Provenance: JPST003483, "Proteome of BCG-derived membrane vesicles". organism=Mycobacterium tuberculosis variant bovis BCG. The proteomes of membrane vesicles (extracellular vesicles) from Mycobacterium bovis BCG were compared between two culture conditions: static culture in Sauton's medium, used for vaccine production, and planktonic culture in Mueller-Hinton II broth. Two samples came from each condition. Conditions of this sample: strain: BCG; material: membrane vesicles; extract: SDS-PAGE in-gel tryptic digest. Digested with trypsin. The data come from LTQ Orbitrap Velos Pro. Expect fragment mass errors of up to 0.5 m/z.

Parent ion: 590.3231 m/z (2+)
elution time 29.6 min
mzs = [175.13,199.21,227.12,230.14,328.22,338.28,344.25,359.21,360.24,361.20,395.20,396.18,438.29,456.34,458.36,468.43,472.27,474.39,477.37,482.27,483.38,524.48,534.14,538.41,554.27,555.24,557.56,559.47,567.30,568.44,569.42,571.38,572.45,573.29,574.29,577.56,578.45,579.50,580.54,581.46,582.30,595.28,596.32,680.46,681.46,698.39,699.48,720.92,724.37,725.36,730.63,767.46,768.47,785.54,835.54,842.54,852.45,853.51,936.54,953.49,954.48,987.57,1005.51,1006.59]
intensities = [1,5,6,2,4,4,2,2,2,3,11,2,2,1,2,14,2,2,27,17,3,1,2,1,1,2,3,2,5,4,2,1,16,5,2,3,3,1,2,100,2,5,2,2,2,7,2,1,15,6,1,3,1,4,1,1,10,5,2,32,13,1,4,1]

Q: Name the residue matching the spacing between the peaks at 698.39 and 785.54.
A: The peaks are 87.15 apart, matching serine (S) with residue mass 87.03.

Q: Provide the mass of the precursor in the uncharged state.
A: Neutral mass = 2 × (m/z − 1.00728) = 1178.632 Da.

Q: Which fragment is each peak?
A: 338.28 y2 +YR | 395.20 y3 +G | 482.27 y4 +S | 595.28 y5 +L | 724.37 y6 +E | 852.45 y7 +Q | 953.49 y8 +T | 477.37 y8^2 | 227.12 b2 +LL | 328.22 b3 +T | 698.39 b6 +QEL | 785.54 b7 +S | 1005.51 b9 +GY | 468.43 y8-18^2 | 567.30 b5-18 | 680.46 b6-18 | 767.46 b7-18 | 199.21 a2 | 581.46 p-18^2 | 396.18 y3 iso1 | 483.38 y4 iso1 | 596.32 y5 iso1 | 699.48 b6 iso1 | 725.36 y6 iso1 | 853.51 y7 iso1 | 954.48 y8 iso1 | 1006.59 b9 iso1

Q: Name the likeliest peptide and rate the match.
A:
#1 LLTQELSGYR (confidence 99%)

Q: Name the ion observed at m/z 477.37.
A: The peak at m/z 477.37 is assigned to y8^2, which represents the last 8 residues (TQELSGYR), charge 2+.

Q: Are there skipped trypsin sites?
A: No, none.

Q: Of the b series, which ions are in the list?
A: b2, b3, b6, b7 and b9.